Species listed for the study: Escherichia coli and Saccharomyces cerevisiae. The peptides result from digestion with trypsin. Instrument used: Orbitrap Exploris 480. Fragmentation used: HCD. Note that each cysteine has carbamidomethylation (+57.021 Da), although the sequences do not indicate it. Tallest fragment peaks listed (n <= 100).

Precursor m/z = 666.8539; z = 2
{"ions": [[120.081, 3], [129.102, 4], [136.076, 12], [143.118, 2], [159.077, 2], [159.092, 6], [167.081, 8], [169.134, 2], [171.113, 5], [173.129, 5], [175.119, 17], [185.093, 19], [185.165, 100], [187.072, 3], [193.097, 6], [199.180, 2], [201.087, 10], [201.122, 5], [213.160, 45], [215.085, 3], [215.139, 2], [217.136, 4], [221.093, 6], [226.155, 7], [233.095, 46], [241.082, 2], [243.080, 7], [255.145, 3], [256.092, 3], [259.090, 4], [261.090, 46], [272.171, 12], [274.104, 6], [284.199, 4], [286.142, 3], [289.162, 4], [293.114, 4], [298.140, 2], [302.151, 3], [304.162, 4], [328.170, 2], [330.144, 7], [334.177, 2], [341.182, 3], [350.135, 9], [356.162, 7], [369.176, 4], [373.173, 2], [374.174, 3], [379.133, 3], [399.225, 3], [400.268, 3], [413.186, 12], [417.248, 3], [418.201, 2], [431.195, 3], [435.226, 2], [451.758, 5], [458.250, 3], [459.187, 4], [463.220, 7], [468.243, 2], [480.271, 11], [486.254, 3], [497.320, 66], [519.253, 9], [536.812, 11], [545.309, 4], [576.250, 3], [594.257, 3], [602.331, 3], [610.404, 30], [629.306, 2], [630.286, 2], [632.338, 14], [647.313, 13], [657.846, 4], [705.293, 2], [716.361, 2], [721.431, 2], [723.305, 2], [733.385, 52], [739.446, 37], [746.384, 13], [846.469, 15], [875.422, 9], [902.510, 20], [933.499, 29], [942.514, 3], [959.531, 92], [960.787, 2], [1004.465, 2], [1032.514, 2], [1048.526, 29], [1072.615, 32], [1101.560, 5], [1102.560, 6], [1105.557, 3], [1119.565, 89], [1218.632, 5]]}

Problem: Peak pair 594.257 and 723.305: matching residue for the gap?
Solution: The gap amounts to 129.048; the matching residue is glutamate (E) at residue mass 129.043.

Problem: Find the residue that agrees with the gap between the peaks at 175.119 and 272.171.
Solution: Gap of 97.052 observed, consistent with residue mass 97.053 for proline (P).

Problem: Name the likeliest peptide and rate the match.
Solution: EMIGYEIPKPR (prob. 99%)

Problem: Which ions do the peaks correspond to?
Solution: 136.076 (immonium Y), 143.118 (int(IG-CO)), 171.113 (int(IG)), 175.119 (y1), 193.097 (int(GY-CO)), 221.093 (int(GY)), 226.155 (int(PK)), 233.095 (a2), 243.080 (b2-H2O), 255.145 (y2-NH3), 261.090 (b2), 272.171 (y2), 293.114 (int(YE)), 302.151 (int(MIG)), 334.177 (int(IGY)), 350.135 (int(GYE)), 356.162 (b3-H2O), 374.174 (b3), 400.268 (y3), 413.186 (b4-H2O), 431.195 (b4), 451.758 (y7^2), 463.220 (int(IGYE)), 480.271 (y8^2), 497.320 (y4), 536.812 (y9^2), 576.250 (b5-H2O), 594.257 (b5), 602.331 (y10^2), 610.404 (y5), 657.846 (precursor-H2O^2), 705.293 (b6-H2O), 721.431 (y6-H2O), 723.305 (b6), 739.446 (y6), 902.510 (y7), 959.531 (y8), 1072.615 (y9)

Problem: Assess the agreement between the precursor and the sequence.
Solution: Error in ppm: +1.9 (calculated m/z 666.8527).

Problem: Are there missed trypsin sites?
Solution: No missed sites.

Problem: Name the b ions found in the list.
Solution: b2, b3, b4, b5 and b6.

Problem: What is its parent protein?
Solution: Phosphoenolpyruvate-dependent phosphotransferase system (ptsP, P37177, Escherichia coli), residues 581 to 591.